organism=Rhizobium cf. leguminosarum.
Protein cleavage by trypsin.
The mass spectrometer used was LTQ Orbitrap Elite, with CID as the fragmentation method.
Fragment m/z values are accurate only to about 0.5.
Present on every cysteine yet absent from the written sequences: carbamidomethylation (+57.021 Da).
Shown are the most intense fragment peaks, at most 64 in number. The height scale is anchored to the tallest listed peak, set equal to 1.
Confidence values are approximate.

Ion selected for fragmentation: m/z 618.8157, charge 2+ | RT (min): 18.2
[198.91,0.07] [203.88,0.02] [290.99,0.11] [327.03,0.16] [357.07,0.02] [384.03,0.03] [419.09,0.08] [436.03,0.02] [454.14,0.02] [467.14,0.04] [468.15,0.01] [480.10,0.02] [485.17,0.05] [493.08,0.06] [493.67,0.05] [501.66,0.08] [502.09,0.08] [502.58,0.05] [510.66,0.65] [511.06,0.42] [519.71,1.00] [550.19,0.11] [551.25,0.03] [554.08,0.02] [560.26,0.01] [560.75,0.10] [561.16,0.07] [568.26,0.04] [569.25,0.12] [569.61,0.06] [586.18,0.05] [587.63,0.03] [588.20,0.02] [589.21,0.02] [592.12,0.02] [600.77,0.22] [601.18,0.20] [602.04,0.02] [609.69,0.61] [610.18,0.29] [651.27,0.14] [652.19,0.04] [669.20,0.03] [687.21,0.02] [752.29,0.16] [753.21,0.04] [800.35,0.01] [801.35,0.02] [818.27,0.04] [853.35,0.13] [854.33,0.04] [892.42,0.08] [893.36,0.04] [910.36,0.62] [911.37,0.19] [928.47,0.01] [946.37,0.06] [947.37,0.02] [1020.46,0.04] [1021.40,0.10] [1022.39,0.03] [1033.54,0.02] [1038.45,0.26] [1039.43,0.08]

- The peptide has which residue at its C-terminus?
  Lysine, symbol K.

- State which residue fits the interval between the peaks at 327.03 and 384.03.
  Subtraction gives 57.00, which matches the residue mass of glycine (G) (57.02).

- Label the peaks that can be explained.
  290.99 y3 | 419.09 y4 | 550.19 y5 | 651.27 y6 | 752.29 y7 | 853.35 y8 | 910.36 y9 | 1038.45 y10 | 519.71 y10++ | 327.03 b3 | 384.03 b4 | 485.17 b5 | 586.18 b6 | 818.27 b8 | 946.37 b9 | 1033.54 b10 | 892.42 y9-H2O | 1020.46 y10-H2O | 1021.40 y10-NH3 | 510.66 y10-H2O++ | 467.14 b5-H2O | 568.26 b6-H2O | 669.20 b7-H2O | 800.35 b8-H2O | 801.35 b8-NH3 | 569.25 b6-NH3 or y11++ | 609.69 prec-H2O++ | 551.25 y5 isotope | 652.19 y6 isotope | 753.21 y7 isotope | 854.33 y8 isotope | 911.37 y9 isotope | 947.37 b9 isotope | 1022.39 y10-NH3 isotope | 1039.43 y10 isotope

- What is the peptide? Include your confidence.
  VVQGTTTMQSGK
Conf.: firm, 99%